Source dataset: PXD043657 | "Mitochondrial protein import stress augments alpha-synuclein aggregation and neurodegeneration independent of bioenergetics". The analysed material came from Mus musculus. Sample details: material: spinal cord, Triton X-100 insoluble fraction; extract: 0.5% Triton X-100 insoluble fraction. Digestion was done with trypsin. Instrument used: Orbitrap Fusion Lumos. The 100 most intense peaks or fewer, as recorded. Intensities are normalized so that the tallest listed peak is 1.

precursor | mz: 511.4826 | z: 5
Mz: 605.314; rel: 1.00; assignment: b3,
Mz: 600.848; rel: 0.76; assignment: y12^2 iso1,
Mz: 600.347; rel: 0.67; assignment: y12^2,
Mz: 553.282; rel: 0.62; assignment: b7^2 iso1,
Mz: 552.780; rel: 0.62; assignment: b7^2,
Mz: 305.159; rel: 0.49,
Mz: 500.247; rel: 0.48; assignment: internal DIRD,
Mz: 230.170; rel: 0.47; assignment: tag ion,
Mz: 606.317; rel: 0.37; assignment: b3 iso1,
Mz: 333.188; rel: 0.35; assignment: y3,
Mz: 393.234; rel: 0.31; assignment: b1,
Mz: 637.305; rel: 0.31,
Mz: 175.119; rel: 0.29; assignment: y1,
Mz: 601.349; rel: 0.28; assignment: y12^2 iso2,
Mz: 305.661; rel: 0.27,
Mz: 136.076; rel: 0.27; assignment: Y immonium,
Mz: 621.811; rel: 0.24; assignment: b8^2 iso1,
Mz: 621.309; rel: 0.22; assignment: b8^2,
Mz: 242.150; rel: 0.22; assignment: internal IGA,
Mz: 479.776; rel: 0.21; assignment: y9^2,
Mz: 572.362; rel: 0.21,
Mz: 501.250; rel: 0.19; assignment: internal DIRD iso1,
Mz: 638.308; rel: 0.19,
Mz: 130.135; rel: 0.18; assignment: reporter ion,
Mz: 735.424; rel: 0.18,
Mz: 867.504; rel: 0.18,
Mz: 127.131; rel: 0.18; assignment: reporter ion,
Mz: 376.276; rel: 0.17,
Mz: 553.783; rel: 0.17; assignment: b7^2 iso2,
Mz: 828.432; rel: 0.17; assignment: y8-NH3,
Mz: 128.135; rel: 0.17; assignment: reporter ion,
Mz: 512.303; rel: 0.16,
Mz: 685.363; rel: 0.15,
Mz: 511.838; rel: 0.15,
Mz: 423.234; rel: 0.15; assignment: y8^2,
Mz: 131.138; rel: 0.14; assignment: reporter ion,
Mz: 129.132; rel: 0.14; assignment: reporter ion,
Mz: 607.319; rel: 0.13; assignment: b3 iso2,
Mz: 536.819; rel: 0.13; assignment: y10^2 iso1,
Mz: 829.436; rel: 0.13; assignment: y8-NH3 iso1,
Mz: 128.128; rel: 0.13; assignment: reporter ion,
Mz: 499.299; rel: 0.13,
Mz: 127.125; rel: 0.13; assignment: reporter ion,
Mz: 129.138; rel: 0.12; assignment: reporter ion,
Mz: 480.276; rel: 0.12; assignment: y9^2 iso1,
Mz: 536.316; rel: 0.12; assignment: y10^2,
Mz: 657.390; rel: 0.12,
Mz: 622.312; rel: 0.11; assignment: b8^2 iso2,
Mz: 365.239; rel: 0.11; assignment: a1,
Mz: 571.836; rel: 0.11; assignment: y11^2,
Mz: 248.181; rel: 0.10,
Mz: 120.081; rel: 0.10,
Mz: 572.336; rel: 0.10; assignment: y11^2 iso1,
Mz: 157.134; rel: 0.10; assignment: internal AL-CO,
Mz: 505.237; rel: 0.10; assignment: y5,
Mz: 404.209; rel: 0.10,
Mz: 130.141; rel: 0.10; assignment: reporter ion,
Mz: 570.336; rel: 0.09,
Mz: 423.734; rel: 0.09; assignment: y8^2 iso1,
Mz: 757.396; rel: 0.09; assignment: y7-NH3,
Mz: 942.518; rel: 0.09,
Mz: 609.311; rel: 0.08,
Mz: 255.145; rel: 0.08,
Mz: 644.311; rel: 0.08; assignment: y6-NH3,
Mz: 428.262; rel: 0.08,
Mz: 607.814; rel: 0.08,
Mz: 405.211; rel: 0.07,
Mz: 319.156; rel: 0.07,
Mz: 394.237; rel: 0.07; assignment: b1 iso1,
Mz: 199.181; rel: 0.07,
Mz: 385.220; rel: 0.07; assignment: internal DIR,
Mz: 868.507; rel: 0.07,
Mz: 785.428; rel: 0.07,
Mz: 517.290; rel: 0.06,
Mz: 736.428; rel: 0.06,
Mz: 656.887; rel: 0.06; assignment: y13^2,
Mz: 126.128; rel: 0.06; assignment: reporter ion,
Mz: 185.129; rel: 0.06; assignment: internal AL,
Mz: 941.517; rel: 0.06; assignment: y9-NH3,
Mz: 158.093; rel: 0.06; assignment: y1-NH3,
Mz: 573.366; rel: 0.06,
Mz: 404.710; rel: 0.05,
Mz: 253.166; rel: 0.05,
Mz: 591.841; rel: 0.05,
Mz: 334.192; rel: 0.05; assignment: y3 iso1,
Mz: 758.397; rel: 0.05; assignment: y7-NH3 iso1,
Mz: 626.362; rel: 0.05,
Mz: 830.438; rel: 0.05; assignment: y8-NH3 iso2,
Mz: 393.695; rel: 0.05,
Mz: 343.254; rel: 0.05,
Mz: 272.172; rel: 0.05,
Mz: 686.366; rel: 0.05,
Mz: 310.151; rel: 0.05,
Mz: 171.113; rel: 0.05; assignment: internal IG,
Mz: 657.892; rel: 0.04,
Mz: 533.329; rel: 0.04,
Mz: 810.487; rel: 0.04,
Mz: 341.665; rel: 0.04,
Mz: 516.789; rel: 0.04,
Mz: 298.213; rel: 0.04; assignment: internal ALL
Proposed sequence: (tmt)-YPDIRDDHIGALLALRGDASR (0.99)
Mods: a TMT 6/10/11-plex tag on the N-terminus | Calculated mass: 2552.3662 Da | Precursor error: +4.1 ppm | Explained intensity: 71% | Bonds covered: 12 of 20 | Species: Mus musculus | Neutral mass: 2552.377 Da | Stretches of unproven order: P2-D3, I4-D7, A14-R16, G17-D18, A19-S20